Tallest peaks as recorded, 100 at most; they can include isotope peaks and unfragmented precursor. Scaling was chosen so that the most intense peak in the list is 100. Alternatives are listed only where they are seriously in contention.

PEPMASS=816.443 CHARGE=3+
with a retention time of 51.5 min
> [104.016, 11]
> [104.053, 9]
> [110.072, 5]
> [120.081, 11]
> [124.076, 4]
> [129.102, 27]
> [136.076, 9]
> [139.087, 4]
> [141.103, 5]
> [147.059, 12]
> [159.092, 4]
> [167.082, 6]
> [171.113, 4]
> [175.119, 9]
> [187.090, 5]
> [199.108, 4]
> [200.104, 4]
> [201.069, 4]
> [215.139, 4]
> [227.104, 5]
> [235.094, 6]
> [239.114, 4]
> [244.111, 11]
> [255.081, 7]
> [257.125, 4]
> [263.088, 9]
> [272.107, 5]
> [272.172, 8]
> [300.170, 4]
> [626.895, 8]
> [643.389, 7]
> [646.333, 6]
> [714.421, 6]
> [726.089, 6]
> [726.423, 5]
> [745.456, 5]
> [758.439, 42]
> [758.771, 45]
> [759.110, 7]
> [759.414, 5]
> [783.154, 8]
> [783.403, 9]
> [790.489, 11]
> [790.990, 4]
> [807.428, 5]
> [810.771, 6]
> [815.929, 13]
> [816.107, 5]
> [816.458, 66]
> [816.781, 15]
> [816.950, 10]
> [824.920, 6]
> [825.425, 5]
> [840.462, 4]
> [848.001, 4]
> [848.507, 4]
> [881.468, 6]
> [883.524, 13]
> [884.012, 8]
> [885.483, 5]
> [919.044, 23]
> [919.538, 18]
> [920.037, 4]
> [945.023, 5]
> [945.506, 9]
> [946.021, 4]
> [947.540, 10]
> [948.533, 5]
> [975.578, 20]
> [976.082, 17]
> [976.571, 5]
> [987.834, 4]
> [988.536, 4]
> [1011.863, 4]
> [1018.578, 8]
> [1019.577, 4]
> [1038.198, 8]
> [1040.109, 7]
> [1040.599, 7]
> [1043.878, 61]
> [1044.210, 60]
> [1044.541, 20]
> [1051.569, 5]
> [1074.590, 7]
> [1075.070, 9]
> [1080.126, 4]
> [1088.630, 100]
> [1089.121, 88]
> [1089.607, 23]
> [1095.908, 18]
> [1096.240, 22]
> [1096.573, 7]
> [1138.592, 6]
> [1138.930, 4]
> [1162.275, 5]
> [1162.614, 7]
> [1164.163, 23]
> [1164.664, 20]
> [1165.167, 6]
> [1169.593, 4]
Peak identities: 129.102 y1-H2O, 120.081 imm. F, 947.540 y8, 104.053 imm. M, 272.172 a2, 1018.578 y9, 1074.590 y21(2+), 881.468 b8-H2O, 810.771 parent-NH3(3+), 807.428 b16-H2O(2+), 745.456 y6, 945.023 y18(2+), 1169.593 b12, 988.536 y19(2+), 1019.577 y9 13C, 159.092 imm. W, 300.170 b2
Rank 1: LWTASPDKAAGAFLAMASLLERK
Est. probability: 90%
Explained intensity: 11%
Cleavages seen: 7 of 22
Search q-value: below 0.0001
Organism: Akkermansia muciniphila
Neutral mass: 2446.307 Da
Order taken from the database: L1-W2, T3-A4, P6-A12, F13-L14, M16-A17, S18-K23

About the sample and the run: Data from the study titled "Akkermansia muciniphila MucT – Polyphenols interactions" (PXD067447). Sample origin: Akkermansia muciniphila ATCC BAA-835. Conditions of this sample: strain: MucT (ATCC BAA-835); material: cells; medium: basal medium; treatment: vehicle control; time: 21 h. Digestion of the proteins employed trypsin. Tandem mass spectra were obtained on Orbitrap Exploris 480 by means of HCD fragmentation.